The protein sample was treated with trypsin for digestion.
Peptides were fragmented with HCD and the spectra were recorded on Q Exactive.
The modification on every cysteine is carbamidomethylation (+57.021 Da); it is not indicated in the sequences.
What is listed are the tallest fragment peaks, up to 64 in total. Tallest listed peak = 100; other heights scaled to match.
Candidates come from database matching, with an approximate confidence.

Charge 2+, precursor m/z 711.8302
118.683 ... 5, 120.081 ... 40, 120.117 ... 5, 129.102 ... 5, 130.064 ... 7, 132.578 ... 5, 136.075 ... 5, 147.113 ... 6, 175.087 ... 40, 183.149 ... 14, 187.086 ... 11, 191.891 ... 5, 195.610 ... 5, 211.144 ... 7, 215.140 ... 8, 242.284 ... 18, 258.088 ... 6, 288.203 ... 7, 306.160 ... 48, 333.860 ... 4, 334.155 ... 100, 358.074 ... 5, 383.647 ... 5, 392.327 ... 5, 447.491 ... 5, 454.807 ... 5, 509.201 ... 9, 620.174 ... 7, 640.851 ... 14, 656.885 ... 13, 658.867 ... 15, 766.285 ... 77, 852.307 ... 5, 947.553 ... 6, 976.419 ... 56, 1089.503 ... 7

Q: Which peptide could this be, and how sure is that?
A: FWIPLPCSCDK - 99%

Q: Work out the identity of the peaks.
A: 334.155 b2, 766.285 y6, 976.419 y8, 306.160 a2, 120.081 imm F, 183.149 int IP-CO, 509.201 y4, 1089.503 y9, 211.144 int IP, 147.113 y1, 258.088 int PC, 383.647 y6++, 129.102 y1-H2O

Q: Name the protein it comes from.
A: LysM domain-containing GPI-anchored protein 2 (LYM2, O23006, Arabidopsis thaliana), residues 153 to 163 (other genes whose proteins hold it: 1).

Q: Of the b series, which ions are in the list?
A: b2.